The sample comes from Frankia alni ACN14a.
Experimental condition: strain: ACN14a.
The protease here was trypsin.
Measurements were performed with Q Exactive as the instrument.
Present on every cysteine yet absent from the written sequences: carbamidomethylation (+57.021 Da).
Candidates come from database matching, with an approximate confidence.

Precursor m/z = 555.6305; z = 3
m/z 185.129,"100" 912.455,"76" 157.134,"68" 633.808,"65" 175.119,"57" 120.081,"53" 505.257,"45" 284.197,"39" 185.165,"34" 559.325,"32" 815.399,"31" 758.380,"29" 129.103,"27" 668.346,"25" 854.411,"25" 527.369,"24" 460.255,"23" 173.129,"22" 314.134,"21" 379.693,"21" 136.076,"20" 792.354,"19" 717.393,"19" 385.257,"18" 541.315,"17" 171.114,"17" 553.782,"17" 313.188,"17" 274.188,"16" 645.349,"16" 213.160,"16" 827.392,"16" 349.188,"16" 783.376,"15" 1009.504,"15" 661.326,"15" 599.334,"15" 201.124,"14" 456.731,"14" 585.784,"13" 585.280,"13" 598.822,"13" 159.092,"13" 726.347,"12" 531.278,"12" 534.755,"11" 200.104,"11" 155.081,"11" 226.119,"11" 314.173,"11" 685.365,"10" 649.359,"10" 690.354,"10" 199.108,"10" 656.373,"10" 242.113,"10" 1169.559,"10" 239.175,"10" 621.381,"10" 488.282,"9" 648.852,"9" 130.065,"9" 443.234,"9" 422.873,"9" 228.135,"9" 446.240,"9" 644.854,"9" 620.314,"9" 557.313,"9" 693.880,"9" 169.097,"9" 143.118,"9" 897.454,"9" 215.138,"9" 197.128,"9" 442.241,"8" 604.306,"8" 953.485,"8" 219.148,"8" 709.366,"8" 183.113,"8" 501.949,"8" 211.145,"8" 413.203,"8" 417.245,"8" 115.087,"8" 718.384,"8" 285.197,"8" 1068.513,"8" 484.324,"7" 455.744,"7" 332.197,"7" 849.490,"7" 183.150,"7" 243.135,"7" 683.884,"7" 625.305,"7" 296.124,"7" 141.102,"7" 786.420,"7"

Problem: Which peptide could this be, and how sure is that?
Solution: QALFVPPPGPGTEQAR, 99%

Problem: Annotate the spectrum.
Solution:
mz,ion
120.08,imm(F)
175.12,y1
200.10,b2
313.19,b3
332.20,int ALF
349.19,int PPPG
379.69,y7++
442.24,b4-H2O
443.23,b4-NH3
446.24,int PPPGP
456.73,y9++
460.26,b4
505.26,y10++
541.32,b5-H2O
553.78,y11++
559.33,b5
604.31,y5
656.37,b6
661.33,y6
668.35,y13-NH3++
758.38,y7
815.40,y8
912.46,y9
1009.50,y10
Probable co-eluting peptide: ALVLPTDVADHAAVDR, charge 3, m/z 554.97; its peaks: b2 185.13, b3 284.20, y7 783.38, y8 854.41, y9 953.49, y10 1068.51, y11 1169.56